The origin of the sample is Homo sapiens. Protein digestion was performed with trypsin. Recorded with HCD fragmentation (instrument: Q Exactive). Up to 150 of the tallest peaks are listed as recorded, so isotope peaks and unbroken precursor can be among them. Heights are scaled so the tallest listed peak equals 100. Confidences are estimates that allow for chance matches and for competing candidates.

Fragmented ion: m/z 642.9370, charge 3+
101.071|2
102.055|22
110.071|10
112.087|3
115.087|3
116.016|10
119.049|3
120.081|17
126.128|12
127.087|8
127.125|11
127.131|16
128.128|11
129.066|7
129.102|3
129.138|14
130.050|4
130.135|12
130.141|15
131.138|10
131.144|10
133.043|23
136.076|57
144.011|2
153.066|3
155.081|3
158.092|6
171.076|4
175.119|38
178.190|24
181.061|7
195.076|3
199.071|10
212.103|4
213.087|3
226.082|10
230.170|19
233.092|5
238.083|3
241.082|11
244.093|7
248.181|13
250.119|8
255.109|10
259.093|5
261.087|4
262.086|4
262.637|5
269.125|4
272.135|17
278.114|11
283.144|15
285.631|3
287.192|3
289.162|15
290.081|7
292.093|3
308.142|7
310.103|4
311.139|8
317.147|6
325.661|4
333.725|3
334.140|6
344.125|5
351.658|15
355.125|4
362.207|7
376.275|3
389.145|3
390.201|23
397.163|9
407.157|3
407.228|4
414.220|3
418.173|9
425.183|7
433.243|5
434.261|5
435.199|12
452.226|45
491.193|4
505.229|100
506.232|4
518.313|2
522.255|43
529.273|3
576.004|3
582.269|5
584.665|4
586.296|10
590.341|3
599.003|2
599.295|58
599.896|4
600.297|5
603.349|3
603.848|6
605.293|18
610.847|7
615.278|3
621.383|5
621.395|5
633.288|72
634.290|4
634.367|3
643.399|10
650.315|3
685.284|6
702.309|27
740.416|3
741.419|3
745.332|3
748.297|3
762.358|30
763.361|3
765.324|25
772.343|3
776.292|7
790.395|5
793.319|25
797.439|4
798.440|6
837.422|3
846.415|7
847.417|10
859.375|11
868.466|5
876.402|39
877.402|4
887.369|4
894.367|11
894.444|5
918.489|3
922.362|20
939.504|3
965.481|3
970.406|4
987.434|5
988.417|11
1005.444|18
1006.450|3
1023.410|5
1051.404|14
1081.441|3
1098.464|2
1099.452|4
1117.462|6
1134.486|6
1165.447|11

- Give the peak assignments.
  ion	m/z
y(1) +R	175.119
y(2) +N	289.162
y(3) +Y	452.226
y(4) +F	599.295
y(5) +Y	762.358
y(6) +N	876.402
y(7) +E	1005.444
y(8) +E	1134.486
b(1) +[TMT6plex]-C[Carbamidomethyl]	390.201
b(2) +D	505.229
b(3) +Q	633.288
b(4) +C[Carbamidomethyl]	793.319
b(5) +E	922.362
b(6) +E	1051.404
b(7) +N	1165.447
y(1)-17	158.092
y(2)-17	272.135
y(3)-17	435.199
y(4)-17	582.269
y(5)-17	745.332
y(6)-17	859.375
y(7)-18	987.434
y(7)-17	988.417
y(8)-17	1117.462
b(3)-18	615.278
b(4)-17	776.292
a(1)	362.207
a(3)	605.293
a(4)	765.324
a(5)	894.367
a(6)	1023.410
int(EE-18)	241.082
int(DQ)	244.093
int(NY-28)	250.119
int(EE)	259.093
int(C[Carbamidomethyl]E-28)	262.086
int(NY)	278.114
int(YF-28)	283.144
int(C[Carbamidomethyl]E)	290.081
int(YF)	311.139
int(ENY-18)	389.145
int(ENY)	407.157
int(NYF)	425.183
imm. Q	101.071
imm. E	102.055
imm. R-17	112.087
imm. F	120.081
imm. C(cam)	133.043
imm. Y	136.076
cleaved tag	230.170
reporter	126.128
reporter	127.125
reporter	127.131
reporter	128.128
reporter	129.138
reporter	130.135
reporter	130.141
reporter	131.138
reporter	131.144
b(2) 13C	506.232
y(4) 13C	600.297
b(3) 13C	634.290
y(5) 13C	763.361
y(6) 13C	877.402
y(7) 13C	1006.450

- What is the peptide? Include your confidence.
  [TMT6plex]-C[Carbamidomethyl]DQC[Carbamidomethyl]EENYFYNR
Estimated probability: 0.99

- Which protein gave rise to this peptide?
  Laminin subunit gamma-1 (LAMC1, P11047), residues 1012 to 1023.